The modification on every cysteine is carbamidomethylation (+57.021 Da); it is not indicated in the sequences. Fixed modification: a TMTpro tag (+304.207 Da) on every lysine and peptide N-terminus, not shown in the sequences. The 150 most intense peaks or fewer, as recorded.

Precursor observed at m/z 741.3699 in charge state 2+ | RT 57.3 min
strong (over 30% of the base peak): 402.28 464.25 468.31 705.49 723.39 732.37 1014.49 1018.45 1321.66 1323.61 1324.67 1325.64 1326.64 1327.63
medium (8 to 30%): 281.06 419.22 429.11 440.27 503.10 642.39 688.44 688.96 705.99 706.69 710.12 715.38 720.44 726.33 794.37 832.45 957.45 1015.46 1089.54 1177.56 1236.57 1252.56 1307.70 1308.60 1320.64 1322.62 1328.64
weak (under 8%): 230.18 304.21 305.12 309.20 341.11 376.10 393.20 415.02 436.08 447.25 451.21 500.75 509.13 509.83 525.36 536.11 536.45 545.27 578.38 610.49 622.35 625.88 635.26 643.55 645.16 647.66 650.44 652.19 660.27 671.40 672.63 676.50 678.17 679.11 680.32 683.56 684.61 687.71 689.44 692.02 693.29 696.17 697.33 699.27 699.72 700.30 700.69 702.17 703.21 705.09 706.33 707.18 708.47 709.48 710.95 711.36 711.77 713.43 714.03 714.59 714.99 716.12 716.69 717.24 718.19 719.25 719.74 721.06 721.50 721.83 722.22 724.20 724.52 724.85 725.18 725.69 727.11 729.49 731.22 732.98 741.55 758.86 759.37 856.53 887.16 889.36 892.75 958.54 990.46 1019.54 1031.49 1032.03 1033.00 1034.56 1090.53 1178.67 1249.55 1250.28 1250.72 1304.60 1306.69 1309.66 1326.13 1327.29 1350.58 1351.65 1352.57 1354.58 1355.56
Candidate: YGYGSGEAFAR
Posterior probability: 99%
Calculated monoisotopic mass: 1480.7271 Da
Error: -1.3 ppm
Bond coverage: 9 of 10
From protein: HTH araC/xylS-type domain-containing protein (KY5_7434c, A0A291QLL3)
Protein positions: 78-88
Organism: Streptomyces formicae
Measured neutral mass: 1480.725 Da
Peak identities:
ion	m/z
y3	393.20
a1	440.27
y4-NH3	447.25
y4	464.25
b1	468.31
b2	525.36
y6	650.44
b3	688.44
y7-NH3	720.44
precursor-H2O++	732.37
y8	794.37
b5	832.45
b6	889.36
y9	957.45
y9 iso1	958.54
y10	1014.49
y10 iso1	1015.46
b7	1018.45
b7 iso1	1019.54
b8	1089.54
b8 iso1	1090.53
b9	1236.57
b10	1307.70
b10 iso1	1308.60

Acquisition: Biological source: Streptomyces formicae. The sample: material: whole-cell biomass; medium: SFM agar; time: 5 days growth. Digestion enzyme: trypsin. The instrument was Orbitrap Eclipse, and the fragmentation method was CID. The fragment scans are low resolution (about ±0.5 m/z).